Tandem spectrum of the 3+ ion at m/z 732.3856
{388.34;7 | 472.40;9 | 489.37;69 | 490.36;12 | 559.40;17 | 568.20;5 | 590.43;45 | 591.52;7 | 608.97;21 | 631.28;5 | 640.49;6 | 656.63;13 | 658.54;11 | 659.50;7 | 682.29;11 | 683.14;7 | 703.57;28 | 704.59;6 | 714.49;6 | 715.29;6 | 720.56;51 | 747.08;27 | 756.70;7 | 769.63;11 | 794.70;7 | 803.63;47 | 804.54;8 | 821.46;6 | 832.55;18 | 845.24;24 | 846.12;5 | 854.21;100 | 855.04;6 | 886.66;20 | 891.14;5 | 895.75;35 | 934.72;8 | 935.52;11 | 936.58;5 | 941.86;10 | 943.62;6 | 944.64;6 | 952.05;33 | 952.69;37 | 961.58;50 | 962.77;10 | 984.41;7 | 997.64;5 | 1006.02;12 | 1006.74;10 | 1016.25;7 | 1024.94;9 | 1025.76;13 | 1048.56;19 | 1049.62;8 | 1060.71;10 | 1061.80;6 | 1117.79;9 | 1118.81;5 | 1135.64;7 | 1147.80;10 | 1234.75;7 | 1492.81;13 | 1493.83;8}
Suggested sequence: IAETGSVYNLSVEEITTLQK
Match probability: 99%
Chemical formula: C96H159N23O35
Calculated mass: 2194.1369 Da
Precursor error: -0.9 ppm
Matched intensity: 75%
Bonds covered: 15 of 19
Neutral mass: 2194.135 Da
Order not fixed by the main ion series: I1-A2, G5-V7, L18-Q19
Interpreted peaks:
mz,ion
388.34,y3
489.37,y4
490.36,y4 13C
559.40,b6 or b11-H2O²⁺
590.43,y5
591.52,y5 13C
608.97,b12-H2O²⁺
640.49,b7-H2O
658.54,b7
682.29,b13²⁺
703.57,y6
704.59,y6 13C
747.08,b14²⁺
769.63,y13²⁺
794.70,b15-H2O²⁺
803.63,b15²⁺
821.46,b8
832.55,y7
845.24,b16-H2O²⁺
854.21,b16²⁺
891.14,y16²⁺
895.75,b17-H2O²⁺
935.52,b9
936.58,b9 13C
941.86,y17²⁺
943.62,y8-H2O
952.05,b18-H2O²⁺
961.58,y8
962.77,y8 13C
1006.02,y18²⁺
1016.25,b19-H2O²⁺
1024.94,b19²⁺
1048.56,b10
1049.62,b10 13C
1060.71,y9
1061.80,y9 13C
1135.64,b11
1147.80,y10
1234.75,b12
1492.81,b14
1493.83,b14 13C

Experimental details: Experimental condition: run type: fraction series; organism: Methanosaeta and Candidatus Velamenicoccus archaeovorus (enrichment culture); material: cells; medium: methanogenic medium with limonene as carbon source; fraction: gel slice 10. The protease here was trypsin. Acquisition details: instrument LTQ Orbitrap Velos, fragmentation CID. Low-resolution MS/MS; allow 0.5 m/z on fragment masses.